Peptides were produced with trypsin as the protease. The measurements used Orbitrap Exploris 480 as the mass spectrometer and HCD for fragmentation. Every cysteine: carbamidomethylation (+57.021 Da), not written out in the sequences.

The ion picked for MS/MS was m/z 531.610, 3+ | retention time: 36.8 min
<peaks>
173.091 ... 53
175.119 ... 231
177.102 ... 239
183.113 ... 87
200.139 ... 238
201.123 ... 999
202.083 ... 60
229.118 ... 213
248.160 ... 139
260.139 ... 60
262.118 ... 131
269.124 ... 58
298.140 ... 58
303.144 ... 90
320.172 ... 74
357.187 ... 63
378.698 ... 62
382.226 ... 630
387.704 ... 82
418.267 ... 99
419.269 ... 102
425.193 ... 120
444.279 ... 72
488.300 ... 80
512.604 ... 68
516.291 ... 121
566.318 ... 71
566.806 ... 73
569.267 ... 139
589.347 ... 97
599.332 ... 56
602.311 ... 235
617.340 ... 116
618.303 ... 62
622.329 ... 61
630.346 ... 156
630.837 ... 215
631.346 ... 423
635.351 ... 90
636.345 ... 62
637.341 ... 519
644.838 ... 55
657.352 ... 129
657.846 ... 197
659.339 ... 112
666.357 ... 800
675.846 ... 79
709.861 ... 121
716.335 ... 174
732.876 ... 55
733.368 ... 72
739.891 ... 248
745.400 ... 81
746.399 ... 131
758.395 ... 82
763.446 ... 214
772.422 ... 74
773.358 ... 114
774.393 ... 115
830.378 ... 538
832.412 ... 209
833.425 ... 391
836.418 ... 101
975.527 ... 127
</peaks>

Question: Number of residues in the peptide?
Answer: The peptide has 14 residues.

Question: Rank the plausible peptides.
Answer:
1. GGFAERPDYRPVTK (very strong)

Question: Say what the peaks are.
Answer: {"y(2)": 248.160, "b(3)": 262.118, "internal AER": 357.187, "y(6)(2+)": 382.226, "y(4)": 444.279, "y(13)(3+)": 512.604, "internal YRPV": 516.291, "y(9)(2+)": 566.318, "b(6)": 618.303, "y(10)-17(2+)": 622.329, "y(10)(2+)": 630.837, "y(11)-18(2+)": 657.352, "y(11)-17(2+)": 657.846, "y(11)(2+)": 666.357, "y(12)(2+)": 739.891, "y(6)": 763.446, "b(8)": 830.378, "y(8)": 975.527}